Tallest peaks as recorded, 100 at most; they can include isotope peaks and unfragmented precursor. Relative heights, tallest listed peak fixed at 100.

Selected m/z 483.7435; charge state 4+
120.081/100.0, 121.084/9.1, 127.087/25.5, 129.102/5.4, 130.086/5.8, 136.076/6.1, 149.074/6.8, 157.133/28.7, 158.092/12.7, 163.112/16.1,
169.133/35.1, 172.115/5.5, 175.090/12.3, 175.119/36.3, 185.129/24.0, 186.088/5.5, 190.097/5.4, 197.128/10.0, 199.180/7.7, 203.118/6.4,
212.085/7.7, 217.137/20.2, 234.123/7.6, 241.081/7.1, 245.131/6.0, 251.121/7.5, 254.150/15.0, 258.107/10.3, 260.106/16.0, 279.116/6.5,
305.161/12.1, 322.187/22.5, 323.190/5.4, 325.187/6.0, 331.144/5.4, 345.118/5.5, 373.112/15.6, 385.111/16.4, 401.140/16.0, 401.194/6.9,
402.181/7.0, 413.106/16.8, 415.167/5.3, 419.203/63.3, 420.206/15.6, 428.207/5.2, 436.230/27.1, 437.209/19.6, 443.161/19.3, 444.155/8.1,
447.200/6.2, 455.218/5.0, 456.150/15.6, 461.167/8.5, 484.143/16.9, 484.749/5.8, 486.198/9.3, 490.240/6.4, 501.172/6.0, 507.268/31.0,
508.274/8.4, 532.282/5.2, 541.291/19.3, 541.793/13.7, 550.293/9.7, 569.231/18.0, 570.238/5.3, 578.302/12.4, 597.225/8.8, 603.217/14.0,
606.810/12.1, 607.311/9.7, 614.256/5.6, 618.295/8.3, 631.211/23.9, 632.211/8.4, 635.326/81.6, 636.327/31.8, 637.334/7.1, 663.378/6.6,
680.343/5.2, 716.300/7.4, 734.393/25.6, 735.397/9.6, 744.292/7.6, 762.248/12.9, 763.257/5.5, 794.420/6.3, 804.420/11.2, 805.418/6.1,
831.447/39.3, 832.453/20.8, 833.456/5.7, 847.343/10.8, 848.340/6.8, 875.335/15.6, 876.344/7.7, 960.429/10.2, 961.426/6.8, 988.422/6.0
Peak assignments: 120.081 imm F; 121.084 imm F isotope; 157.133 a2; 158.092 y1-NH3; 169.133 PV-CO internal; 175.119 y1; 185.129 b2; 186.088 AN internal; 197.128 PV internal; 217.137 MI-CO internal; 245.131 MI internal; 251.121 FM-CO internal; 254.150 PVG internal; 260.106 MQ internal; 279.116 FM internal; 305.161 y2-NH3; 322.187 y2; 323.190 y2 isotope; 325.187 PVGA internal; 331.144 AMQ internal; 413.106 MQE(al) internal; 419.203 y3-NH3; 420.206 y3-NH3 isotope; 436.230 y3; 484.143 AMQE(al) internal; 490.240 y4-NH3; 507.268 y4; 508.274 y4 isotope; 569.231 a5; 570.238 a5 isotope; 578.302 y5; 597.225 b5; 618.295 y6-NH3; 635.326 y6; 636.327 y6 isotope; 637.334 y6 2nd isotope; 716.300 a6; 734.393 y7; 735.397 y7 isotope; 744.292 b6; 831.447 y8; 832.453 y8 isotope; 833.456 y8 2nd isotope; 847.343 a7; 848.340 a7 isotope; 875.335 b7; 876.344 b7 isotope; 960.429 a8; 961.426 a8 isotope; 988.422 b8
Candidates, best first:
* LAMQEFMILPVGAANFR and an aluminium ion in place of three protons (+23.958 Da), position not fixed by the fragments | 0.90
Protein: Alpha-enolase (ENO1, P06733)
Residues: 163-179
Protein's organism: Homo sapiens

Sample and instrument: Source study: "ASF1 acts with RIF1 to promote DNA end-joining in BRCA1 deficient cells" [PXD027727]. Sample from Homo sapiens. Recorded for this sample: strain: HEK293T; material: cells; genotype: overexpression of SFB-tagged ASF1B; treatment: bait: SFB-ASF1B; extract: tandem affinity purification. Digest: trypsin. Instrument: Q Exactive HF (fragmentation by HCD).